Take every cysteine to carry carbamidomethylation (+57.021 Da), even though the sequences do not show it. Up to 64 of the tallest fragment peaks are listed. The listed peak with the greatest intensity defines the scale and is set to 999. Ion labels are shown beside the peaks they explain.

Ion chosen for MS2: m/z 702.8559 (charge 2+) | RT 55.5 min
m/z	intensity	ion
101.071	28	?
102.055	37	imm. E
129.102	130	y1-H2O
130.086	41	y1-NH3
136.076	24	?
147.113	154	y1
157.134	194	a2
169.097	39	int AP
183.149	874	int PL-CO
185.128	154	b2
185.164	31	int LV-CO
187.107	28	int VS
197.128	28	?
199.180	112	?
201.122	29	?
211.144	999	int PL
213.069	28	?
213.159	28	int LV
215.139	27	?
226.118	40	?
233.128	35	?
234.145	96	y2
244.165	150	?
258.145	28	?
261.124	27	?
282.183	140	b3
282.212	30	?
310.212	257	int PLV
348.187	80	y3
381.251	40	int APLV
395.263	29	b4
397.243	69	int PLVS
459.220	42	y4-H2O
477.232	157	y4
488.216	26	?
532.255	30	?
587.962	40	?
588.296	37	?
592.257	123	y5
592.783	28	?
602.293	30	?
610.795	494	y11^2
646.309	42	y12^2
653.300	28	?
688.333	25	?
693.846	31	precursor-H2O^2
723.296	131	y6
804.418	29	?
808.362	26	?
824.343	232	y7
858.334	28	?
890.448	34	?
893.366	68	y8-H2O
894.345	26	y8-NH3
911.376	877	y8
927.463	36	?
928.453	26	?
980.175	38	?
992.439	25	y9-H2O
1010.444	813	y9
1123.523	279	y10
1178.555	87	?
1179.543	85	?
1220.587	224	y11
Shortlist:
- IAPLVSTMDENSK, near certain, 99%
PTMs: none; Formula: C59H101N15O22S; Calculated mass: 1403.6966 Da; Precursor error: +0.4 ppm; Explained intensity: 85%; Cleavages seen: 12 of 12; Protein: Short/branched chain specific acyl-CoA dehydrogenase, mitochondrial (ACADSB, P45954); Protein positions: 76-88; Organism: Homo sapiens

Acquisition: Sample species: Homo sapiens. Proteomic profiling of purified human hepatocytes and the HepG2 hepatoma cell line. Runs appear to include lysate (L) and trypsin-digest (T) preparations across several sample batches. Experimental condition: method: Q Exactive, LC-MS/MS. The method of fragmentation was HCD.